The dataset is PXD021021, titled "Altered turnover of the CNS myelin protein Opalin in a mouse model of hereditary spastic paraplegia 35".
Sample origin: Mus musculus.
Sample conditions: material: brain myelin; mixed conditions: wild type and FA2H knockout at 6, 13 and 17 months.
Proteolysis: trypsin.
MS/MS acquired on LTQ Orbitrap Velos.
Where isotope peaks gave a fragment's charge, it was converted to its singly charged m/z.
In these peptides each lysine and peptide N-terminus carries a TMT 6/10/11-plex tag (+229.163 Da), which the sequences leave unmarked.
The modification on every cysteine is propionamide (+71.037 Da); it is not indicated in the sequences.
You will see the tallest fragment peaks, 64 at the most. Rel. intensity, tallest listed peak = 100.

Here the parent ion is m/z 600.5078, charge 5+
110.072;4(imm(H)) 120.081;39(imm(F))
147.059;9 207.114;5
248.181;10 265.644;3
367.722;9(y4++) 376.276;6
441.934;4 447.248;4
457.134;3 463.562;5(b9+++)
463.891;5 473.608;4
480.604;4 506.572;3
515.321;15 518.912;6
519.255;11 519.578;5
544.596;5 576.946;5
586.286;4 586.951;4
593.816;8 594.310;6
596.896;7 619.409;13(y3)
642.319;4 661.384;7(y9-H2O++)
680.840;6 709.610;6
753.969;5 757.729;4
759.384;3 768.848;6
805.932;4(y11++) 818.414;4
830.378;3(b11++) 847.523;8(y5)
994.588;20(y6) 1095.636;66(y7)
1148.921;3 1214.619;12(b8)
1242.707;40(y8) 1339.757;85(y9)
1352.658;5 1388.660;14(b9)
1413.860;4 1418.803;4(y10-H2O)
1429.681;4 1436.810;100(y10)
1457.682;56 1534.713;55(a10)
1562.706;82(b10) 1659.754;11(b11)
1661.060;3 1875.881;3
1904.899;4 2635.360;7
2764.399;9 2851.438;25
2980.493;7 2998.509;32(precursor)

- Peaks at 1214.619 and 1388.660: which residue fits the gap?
  A difference of 174.041 is observed; it matches cysteine (C) with propionamide, residue mass 174.046.

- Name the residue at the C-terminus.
  R = arginine.

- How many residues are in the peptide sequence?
  It has 20 residues.

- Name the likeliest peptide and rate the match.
  FSEHFSIHCCPPFTFLN[Deamidated]SKR 99%